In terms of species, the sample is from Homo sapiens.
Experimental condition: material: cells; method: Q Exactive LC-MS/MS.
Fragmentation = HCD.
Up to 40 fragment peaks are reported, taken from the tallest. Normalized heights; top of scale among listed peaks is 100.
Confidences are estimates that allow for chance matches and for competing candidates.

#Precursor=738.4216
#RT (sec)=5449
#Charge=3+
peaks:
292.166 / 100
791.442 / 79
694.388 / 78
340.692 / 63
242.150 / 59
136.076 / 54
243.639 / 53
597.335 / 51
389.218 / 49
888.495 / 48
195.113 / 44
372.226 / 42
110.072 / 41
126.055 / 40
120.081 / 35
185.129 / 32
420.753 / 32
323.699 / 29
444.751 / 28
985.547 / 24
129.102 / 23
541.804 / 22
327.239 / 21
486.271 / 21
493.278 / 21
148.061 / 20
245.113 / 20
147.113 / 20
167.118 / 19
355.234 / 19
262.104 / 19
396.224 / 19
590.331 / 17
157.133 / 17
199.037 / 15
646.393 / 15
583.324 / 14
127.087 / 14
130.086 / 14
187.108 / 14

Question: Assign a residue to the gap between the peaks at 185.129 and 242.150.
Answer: A residue mass of 57.021, that of glycine (G), matches the observed gap of 57.021.

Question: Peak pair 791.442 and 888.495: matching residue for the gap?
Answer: Gap 97.053: proline (P), residue mass 97.053.

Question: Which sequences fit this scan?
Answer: LAGLPPPPPPPPPPPPPPPAGGAK (prob. 99%)

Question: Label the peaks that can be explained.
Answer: 147.113 (y1) | 597.335 (y7) | 694.388 (y8) | 791.442 (y9) | 396.224 (y9^2) | 888.495 (y10) | 444.751 (y10^2) | 985.547 (y11) | 493.278 (y11^2) | 541.804 (y12^2) | 590.331 (y13^2) | 185.129 (b2) | 242.150 (b3) | 355.234 (b4) | 646.393 (b7) | 129.102 (y1-H2O) | 130.086 (y1-NH3) | 167.118 (b2-H2O) | 157.133 (a2) | 327.239 (a4) | 195.113 (internal-PP) | 292.166 (internal-PPP) | 389.218 (internal-PPPP) | 486.271 (internal-PPPPP) | 583.324 (internal-PPPPPP)

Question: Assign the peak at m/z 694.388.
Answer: m/z 694.388 corresponds to y8, i.e. the last 8 residues (PPPAGGAK), charge 1+.

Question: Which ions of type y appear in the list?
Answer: y1, y7, y8, y9, y10, y11, y12 and y13.

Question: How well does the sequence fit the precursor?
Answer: From the calculated m/z, 738.4209, an error of +1.0 ppm follows.